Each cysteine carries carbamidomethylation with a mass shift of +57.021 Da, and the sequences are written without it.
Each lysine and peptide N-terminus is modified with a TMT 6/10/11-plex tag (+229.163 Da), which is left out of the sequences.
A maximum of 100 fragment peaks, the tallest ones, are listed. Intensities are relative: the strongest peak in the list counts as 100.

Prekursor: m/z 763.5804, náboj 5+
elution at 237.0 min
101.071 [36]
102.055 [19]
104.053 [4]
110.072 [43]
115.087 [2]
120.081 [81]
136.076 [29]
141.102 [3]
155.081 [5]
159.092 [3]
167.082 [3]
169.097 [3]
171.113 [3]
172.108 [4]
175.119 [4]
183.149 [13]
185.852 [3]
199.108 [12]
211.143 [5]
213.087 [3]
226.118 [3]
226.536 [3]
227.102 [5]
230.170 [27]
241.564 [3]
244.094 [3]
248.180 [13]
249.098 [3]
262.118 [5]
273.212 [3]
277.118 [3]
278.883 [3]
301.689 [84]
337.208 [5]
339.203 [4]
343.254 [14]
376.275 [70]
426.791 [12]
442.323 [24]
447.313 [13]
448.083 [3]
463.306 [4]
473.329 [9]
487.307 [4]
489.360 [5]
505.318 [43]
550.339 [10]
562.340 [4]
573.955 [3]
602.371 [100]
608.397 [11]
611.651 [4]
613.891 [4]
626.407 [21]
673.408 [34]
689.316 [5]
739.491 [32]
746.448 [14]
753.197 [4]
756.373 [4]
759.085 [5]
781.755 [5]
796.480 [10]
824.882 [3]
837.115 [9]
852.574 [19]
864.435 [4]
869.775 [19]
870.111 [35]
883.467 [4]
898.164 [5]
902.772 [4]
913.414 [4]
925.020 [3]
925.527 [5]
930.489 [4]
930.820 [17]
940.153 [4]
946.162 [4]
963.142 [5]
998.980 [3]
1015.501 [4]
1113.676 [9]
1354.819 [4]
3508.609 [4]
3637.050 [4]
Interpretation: IVPSLLFNLQHVEEAES[Phospho]RS[Phospho]PS[Phospho]PLQAPEK - 70%
Neutral mass: 3812.866 Da
Labelled peaks: 376.28 [y1]; 505.32 [y2]; 602.37 [y3]; 301.69 [y3^2]; 673.41 [y4]; 337.21 [y4^2]; 343.25 [b1]; 442.32 [b2]; 626.41 [b4]; 739.49 [b5]; 852.57 [b6]; 1113.68 [b8]; 1354.82 [b10]; 746.45 [b11^2]; 925.02 [b14^2]; 487.31 [y2-H2O]; 608.40 [b4-H2O]; 141.10 [internal AP-CO]; 169.10 [internal AP]; 183.15 [internal PL-CO]; 199.11 [internal PE-CO]; 211.14 [internal PL]; 227.10 [internal PE]; 262.12 [internal FN]; 339.20 [internal PLQ]; 101.07 [imm. Q]; 102.06 [imm. E]; 110.07 [imm. H]; 120.08 [imm. F]; 230.17 [tag ion]; 925.53 [b14^2 13C]

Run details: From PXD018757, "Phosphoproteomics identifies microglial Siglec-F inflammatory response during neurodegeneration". Origin (species): Mus musculus. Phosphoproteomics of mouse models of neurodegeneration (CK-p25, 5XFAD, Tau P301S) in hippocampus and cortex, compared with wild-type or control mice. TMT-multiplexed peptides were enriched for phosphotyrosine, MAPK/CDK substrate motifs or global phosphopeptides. Sample conditions: method: TMT labelled, phosphopeptide enrichment, LC-MS/MS. The peptides come from proteins digested with trypsin. The peptide ions were fragmented by HCD.